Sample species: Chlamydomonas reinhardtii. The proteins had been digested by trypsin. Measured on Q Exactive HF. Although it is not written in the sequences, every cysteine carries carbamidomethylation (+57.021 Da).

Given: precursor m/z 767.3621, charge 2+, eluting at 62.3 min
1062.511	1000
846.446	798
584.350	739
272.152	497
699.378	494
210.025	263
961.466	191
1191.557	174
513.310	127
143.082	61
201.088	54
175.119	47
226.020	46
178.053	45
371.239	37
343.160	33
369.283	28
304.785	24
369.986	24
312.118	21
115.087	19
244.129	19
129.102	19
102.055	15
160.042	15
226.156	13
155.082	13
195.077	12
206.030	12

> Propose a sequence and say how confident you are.
AAEAETDFN(deam)AAAVPR, probability 99%

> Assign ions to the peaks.
y(10) 1062.511 | y(8) 846.446 | y(6) 584.350 | y(7) 699.378 | y(9) 961.466 | y(11) 1191.557 | y(5) 513.310 | b(2) 143.082 | int AE 201.088 | y(1) 175.119 | y(3) 371.239 | b(4) 343.160 | a(2) 115.087 | a(3) 244.129 | imm E 102.055

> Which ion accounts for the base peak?
At m/z 1062.511: y(10), corresponding to the last 10 residues (TDFNAAAVPR), charge 1+.

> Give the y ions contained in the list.
y1, y3, y5, y6, y7, y8, y9, y10 and y11.